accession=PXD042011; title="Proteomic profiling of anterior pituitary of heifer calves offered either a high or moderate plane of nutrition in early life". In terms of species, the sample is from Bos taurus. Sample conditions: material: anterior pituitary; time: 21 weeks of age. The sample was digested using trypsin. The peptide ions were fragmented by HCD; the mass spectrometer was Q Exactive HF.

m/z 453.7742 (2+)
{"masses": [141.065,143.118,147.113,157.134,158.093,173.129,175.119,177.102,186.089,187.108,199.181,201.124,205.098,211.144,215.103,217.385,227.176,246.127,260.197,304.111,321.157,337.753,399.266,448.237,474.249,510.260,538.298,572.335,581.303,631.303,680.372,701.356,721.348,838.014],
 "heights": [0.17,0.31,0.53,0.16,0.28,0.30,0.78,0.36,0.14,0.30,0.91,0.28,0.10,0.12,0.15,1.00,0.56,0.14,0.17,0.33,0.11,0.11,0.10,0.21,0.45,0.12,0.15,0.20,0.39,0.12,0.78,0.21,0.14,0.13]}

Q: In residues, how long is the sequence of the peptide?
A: Its length is 8 residues.

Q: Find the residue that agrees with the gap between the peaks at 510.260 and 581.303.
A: Difference 71.043, in line with alanine (A) (residue mass 71.037).

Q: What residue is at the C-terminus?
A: Residue: arginine (R).

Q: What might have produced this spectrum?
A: LLVATAYR, 95%

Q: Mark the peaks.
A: 199.18: a_2, 680.37: y_6, 175.12: y_1, 227.18: b_2, 581.30: y_5, 158.09: y_1-NH3, 510.26: y_4, 321.16: y_2-NH3

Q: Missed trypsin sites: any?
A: Count: 0.